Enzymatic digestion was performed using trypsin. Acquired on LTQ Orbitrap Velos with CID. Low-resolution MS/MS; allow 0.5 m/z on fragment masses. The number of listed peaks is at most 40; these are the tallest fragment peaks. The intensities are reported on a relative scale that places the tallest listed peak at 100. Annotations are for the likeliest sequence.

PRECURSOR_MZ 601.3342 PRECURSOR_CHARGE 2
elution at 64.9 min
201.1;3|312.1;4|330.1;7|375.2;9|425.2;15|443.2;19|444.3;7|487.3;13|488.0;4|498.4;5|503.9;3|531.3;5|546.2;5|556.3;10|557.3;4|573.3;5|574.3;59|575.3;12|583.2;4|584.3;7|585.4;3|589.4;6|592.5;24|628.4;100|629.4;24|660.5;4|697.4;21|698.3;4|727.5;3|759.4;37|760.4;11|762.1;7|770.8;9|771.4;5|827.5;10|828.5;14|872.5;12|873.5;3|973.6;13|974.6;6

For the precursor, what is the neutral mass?
1200.654 Da, which is the difference m/z − 1.00728 multiplied by 2.

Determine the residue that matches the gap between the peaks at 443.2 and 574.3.
Measured gap 131.1 versus residue mass 131.0: a match to methionine (M).

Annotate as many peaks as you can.
y3 +SIR 375.2, y5 +GV 531.3, y6 +P 628.4, y7 +M 759.4, y8 +L 872.5, y9 +T 973.6, y9^2+ 487.3, b3 +DIT 330.1, b4 +L 443.2, b5 +M 574.3, b8 +PGV 827.5, b3-H2O 312.1, b4-H2O 425.2, b5-H2O 556.3, a2 201.1, a5 546.2, parent-H2O^2+ 592.5, b4 13C 444.3, b5 13C 575.3, y6 13C 629.4, y7 13C 760.4, y8 13C 873.5, y9 13C 974.6

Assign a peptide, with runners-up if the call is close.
{"DITLMPGVSIR": "very strong"}

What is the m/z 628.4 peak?
Ion y6 is the peak at m/z 628.4: the last 6 residues (PGVSIR), charge 1+.